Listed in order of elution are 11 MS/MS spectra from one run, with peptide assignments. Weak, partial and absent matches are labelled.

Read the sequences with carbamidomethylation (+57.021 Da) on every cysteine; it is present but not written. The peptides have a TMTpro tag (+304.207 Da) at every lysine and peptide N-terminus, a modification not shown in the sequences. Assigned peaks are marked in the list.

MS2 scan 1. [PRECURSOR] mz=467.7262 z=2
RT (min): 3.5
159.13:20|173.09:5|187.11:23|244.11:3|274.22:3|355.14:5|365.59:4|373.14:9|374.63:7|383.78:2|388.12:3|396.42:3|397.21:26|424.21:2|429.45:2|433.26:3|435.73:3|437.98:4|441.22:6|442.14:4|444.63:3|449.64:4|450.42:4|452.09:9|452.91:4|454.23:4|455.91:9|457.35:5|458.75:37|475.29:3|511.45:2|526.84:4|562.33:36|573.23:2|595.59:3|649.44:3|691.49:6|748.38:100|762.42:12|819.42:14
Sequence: unknown
Measured neutral mass: 933.438 Da

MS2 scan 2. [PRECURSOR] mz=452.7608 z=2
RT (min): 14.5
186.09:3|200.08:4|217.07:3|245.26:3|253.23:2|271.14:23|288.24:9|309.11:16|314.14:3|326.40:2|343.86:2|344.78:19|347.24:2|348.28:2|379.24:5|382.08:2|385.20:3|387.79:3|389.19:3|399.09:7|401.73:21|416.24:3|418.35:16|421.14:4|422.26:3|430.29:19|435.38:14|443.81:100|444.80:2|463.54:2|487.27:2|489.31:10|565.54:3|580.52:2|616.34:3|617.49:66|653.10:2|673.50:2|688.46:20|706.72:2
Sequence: unidentified
Measured neutral mass: 903.507 Da

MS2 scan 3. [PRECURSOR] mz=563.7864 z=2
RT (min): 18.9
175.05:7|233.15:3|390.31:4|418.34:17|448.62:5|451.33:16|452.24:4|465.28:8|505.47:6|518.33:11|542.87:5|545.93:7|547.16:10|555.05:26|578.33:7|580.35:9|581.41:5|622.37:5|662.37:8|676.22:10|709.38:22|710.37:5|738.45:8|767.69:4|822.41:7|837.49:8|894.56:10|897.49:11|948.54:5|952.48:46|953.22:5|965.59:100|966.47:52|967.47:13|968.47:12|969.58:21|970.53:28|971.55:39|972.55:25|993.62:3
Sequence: unidentified
Measured neutral mass: 1125.558 Da

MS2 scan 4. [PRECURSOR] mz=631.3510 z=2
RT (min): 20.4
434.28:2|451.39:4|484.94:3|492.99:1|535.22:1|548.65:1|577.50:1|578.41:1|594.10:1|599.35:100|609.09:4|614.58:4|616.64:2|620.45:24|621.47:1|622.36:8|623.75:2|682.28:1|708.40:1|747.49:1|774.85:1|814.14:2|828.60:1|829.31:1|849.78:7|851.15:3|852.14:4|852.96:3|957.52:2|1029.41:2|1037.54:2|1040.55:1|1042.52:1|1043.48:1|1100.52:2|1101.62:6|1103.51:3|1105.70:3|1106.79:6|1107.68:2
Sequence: no reliable match
Measured neutral mass: 1260.687 Da

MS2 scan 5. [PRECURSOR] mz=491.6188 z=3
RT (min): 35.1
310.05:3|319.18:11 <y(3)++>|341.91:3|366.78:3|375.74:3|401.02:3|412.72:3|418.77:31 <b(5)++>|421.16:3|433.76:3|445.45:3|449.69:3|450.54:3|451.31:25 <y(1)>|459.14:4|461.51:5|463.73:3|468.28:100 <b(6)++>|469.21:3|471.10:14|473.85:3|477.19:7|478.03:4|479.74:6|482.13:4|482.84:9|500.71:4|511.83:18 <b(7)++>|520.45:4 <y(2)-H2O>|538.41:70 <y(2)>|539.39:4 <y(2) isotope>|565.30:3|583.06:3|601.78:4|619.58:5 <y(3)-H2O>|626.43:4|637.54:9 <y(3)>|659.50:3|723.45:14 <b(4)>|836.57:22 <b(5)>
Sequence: SDSELVSK [80%]
Measured neutral mass: 1471.835 Da

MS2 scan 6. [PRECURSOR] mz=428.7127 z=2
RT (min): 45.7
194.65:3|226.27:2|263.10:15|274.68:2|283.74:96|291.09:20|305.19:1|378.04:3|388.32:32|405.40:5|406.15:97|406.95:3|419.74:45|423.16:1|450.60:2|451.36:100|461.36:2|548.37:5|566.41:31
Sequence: none found
Measured neutral mass: 855.411 Da

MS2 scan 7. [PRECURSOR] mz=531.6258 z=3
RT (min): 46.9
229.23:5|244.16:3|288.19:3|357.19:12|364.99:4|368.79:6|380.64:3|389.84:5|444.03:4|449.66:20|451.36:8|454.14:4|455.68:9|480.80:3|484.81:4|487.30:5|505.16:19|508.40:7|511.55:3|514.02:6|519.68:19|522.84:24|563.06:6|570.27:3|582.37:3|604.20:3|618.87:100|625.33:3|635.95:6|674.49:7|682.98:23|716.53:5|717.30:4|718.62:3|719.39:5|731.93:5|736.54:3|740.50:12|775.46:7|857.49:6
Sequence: unidentified
Measured neutral mass: 1591.856 Da

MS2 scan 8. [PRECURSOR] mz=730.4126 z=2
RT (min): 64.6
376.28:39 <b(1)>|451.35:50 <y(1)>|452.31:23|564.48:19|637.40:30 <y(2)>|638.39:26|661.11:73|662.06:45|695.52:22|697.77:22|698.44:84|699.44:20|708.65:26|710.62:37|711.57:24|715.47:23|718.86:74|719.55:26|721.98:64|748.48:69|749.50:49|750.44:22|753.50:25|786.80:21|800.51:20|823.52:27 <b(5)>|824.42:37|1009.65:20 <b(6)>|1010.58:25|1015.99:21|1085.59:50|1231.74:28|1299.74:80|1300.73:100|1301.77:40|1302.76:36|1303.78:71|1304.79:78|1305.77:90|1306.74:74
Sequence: AFGNEWK [30%]
Measured neutral mass: 1458.811 Da

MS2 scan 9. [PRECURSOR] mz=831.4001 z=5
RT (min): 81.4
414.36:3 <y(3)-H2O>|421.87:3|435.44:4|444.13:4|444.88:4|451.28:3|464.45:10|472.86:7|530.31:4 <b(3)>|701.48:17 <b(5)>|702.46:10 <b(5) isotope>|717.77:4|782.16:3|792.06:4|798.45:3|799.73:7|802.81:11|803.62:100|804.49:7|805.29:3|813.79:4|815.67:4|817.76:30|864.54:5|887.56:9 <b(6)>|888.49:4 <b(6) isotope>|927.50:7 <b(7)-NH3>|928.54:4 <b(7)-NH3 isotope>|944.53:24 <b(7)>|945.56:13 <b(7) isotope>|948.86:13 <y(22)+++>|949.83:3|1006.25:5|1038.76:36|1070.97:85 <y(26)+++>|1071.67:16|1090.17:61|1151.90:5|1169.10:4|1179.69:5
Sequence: GPAGNWGPPGDYPDRGGPPCKPPAPEDEDEAWR [90%]
Modifications: only the fixed ones
Measured neutral mass: 4151.964 Da

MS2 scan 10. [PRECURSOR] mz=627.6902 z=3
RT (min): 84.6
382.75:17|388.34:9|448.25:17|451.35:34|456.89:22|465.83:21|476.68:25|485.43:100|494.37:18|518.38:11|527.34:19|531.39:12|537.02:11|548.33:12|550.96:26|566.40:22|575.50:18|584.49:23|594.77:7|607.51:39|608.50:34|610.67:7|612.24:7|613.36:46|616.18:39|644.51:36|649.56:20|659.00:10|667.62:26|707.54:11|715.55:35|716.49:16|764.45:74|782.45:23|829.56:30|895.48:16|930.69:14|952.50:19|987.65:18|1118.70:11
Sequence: unassigned
Measured neutral mass: 1880.049 Da

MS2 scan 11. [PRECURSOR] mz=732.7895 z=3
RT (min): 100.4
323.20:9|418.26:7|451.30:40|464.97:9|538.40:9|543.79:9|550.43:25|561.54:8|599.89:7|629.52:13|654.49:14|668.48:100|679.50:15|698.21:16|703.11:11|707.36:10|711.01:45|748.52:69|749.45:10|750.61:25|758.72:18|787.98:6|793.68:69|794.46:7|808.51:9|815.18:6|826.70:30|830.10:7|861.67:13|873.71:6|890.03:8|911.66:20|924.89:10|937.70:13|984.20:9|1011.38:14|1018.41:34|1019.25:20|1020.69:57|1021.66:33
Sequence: unidentified
Measured neutral mass: 2195.347 Da

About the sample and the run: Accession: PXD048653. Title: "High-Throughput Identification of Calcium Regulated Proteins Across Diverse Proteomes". This sample is of Homo sapiens origin. Sample conditions: strain: HEK293T; material: cell lysate, soluble fraction after heating; treatment: thermal gradient 42-62 °C (PISA); fraction: 2. Peptides were produced with trypsin as the protease. The fragmentation method was CID, and the measurements were made on Orbitrap Eclipse. Fragments were measured at unit resolution, so match them within 0.5 m/z.